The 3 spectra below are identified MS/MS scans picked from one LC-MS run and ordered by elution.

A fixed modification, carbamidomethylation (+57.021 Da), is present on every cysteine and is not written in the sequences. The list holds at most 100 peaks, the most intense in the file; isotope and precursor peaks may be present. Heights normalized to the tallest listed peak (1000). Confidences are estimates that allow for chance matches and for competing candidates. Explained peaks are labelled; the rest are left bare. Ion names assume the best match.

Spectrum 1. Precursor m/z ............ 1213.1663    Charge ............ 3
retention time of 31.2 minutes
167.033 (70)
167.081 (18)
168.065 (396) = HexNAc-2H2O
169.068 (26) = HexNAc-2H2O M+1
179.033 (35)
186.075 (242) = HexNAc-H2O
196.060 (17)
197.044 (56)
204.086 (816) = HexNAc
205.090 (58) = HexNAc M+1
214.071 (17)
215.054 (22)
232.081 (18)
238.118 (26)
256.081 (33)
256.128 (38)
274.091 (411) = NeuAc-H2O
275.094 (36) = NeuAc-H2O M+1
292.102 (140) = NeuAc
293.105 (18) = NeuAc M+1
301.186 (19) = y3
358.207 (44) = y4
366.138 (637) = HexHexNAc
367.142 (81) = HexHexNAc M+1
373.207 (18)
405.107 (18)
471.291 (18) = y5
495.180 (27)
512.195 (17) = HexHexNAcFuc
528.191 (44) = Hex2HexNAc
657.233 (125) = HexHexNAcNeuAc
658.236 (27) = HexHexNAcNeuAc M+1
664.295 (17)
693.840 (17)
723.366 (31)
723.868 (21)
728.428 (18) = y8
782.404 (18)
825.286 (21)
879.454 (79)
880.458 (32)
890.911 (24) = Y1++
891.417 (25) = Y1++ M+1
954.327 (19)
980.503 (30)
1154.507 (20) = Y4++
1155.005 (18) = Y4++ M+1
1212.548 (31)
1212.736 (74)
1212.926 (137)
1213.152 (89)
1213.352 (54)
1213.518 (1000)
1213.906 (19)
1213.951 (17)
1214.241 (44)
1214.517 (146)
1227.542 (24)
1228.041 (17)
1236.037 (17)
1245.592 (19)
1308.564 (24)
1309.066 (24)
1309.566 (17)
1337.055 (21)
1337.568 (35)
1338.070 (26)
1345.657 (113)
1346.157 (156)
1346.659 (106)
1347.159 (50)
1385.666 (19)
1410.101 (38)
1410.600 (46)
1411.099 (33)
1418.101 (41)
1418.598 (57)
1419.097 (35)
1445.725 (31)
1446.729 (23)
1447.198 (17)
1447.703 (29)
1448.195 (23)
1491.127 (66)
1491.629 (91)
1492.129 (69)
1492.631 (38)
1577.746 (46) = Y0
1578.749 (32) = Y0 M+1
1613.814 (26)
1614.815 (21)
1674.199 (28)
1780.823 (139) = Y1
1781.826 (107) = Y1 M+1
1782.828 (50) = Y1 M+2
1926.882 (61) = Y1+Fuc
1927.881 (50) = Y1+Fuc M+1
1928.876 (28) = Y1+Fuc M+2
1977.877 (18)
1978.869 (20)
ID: MEACMLN[Glycan:HexNAc4Hex5Fuc1NeuAc1]GTVIGPGK
Estimated probability: 0.90
Explained intensity: 50%
Bonds covered: 4 of 14
Measured neutral mass: 3636.477 Da

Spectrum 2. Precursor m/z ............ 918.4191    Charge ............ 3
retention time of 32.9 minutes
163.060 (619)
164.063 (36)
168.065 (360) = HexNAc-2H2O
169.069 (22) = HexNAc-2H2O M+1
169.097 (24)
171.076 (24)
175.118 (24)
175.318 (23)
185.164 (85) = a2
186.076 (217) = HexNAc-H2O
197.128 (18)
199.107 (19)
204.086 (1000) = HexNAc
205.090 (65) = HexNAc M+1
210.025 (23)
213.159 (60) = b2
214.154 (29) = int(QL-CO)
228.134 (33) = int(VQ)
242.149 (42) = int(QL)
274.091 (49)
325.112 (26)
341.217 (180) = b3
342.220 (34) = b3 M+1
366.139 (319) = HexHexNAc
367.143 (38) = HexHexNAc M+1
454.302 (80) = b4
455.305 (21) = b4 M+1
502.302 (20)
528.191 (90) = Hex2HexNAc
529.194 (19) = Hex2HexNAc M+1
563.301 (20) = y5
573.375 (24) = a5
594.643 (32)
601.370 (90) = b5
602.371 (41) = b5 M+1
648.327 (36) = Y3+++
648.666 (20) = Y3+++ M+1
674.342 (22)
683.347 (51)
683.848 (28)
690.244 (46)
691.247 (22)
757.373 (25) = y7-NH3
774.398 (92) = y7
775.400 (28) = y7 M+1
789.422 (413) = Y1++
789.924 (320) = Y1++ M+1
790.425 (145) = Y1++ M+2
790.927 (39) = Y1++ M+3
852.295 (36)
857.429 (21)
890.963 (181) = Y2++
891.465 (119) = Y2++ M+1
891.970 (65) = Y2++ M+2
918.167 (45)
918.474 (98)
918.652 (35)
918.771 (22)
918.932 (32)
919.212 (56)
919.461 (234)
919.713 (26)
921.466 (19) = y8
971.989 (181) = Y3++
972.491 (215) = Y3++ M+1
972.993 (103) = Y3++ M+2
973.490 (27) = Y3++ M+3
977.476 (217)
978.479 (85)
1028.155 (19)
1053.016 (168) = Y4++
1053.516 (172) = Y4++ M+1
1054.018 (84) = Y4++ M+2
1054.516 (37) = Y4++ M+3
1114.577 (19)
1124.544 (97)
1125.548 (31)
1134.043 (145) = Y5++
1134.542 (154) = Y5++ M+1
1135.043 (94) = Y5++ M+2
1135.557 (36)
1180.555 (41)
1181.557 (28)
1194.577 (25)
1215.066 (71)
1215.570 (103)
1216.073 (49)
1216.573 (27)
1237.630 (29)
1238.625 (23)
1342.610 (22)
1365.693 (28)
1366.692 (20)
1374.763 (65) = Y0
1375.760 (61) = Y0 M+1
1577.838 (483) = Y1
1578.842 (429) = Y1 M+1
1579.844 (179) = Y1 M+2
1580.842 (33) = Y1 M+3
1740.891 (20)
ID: LVQLFPNDTSLK, glycosylated (about 1378 Da of glycan, composition uncertain)
Estimated probability: 0.90
Measured neutral mass: 2752.235 Da

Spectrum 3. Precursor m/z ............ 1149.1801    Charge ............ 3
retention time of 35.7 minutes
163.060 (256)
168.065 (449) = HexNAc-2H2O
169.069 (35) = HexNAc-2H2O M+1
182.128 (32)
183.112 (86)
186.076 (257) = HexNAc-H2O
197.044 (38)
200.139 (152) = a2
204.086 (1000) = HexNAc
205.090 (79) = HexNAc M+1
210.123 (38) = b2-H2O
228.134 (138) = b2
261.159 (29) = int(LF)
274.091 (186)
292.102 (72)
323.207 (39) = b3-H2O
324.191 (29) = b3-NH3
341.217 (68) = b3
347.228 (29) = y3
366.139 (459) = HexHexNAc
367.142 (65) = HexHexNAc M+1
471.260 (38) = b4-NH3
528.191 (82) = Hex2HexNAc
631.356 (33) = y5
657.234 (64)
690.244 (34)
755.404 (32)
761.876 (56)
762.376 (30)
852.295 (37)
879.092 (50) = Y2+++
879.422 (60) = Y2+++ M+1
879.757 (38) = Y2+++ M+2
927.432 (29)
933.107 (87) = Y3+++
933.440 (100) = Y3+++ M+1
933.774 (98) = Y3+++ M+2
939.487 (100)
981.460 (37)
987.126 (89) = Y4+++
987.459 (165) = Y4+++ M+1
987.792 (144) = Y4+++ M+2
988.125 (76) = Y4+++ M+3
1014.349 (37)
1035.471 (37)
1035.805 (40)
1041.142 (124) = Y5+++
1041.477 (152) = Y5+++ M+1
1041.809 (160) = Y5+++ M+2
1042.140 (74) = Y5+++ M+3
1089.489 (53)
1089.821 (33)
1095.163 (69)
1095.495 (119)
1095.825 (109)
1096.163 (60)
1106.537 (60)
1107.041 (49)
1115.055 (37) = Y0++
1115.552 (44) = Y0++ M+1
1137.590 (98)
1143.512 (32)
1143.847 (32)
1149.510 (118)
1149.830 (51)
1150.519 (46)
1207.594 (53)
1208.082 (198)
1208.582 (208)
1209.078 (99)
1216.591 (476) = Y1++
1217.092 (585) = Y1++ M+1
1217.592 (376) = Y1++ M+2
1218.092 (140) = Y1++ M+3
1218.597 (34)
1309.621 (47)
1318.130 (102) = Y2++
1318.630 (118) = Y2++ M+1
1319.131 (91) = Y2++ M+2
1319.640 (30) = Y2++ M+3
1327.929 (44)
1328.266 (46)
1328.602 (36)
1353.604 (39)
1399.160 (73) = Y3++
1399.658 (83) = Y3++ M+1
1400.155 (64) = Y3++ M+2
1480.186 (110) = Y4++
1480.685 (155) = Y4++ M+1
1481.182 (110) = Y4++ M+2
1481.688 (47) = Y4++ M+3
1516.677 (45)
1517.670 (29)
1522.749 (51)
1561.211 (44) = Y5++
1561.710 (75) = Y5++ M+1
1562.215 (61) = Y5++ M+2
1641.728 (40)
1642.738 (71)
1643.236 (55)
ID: QVLFLDTVYGNCSTHFTVK carrying about 1216 Da of N-glycan of unsettled composition
Estimated probability: 0.90
Measured neutral mass: 3444.518 Da

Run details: Proteins were subjected to digestion with trypsin. The fragments were produced by HCD.